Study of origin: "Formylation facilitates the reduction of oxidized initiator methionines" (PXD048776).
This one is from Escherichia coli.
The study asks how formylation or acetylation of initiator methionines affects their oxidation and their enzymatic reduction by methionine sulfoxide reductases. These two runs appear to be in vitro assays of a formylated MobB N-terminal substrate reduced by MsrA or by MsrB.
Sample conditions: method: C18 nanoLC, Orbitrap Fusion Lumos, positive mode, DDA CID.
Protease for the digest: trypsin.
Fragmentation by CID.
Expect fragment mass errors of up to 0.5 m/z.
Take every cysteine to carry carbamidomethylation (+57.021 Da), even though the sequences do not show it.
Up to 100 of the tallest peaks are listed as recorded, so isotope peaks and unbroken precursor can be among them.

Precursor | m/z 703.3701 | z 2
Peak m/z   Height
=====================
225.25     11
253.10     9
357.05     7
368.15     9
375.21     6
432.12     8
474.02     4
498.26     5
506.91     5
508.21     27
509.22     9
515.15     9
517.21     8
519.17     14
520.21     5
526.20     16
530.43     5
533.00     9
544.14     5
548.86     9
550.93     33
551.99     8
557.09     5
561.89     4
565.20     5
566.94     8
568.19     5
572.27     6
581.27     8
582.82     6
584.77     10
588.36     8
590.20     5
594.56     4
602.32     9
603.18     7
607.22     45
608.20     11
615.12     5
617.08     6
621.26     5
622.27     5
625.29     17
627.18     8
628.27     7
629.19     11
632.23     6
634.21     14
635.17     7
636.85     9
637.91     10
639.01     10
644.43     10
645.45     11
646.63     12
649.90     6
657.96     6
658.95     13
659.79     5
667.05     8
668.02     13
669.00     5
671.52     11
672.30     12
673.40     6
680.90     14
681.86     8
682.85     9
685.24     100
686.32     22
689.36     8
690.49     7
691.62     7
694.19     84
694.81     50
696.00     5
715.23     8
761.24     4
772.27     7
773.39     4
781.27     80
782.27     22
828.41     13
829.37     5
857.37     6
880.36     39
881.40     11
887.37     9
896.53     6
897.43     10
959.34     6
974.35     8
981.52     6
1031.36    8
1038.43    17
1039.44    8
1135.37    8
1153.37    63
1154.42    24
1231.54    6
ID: [Delta:H(2)C(2)]-LIDGTVFDSSVAR [favoured]
Observed mass: 1404.726 Da
Peak assignments: 694.19 = prec-H2O(2+); 781.27 = y7; 1153.37 = y11; 607.22 = b6-H2O; 880.36 = y8; 508.21 = b5-H2O; 1154.42 = y11 M+1; 782.27 = y7 M+1; 1038.43 = y10; 625.29 = b6; 526.20 = b5; 634.21 = y6; 519.17 = y5; 225.25 = a2; 608.20 = b6-H2O M+1; 881.40 = y8 M+1; 253.10 = b2; 509.22 = b5-H2O M+1; 368.15 = b3; 887.37 = b8; 1039.44 = y10 M+1; 974.35 = b9; 1135.37 = y11-H2O; 432.12 = y4; 772.27 = b7; 635.17 = y6 M+1; 1231.54 = b12; 981.52 = y9; 498.26 = a5; 520.21 = y5 M+1; 773.39 = b7 M+1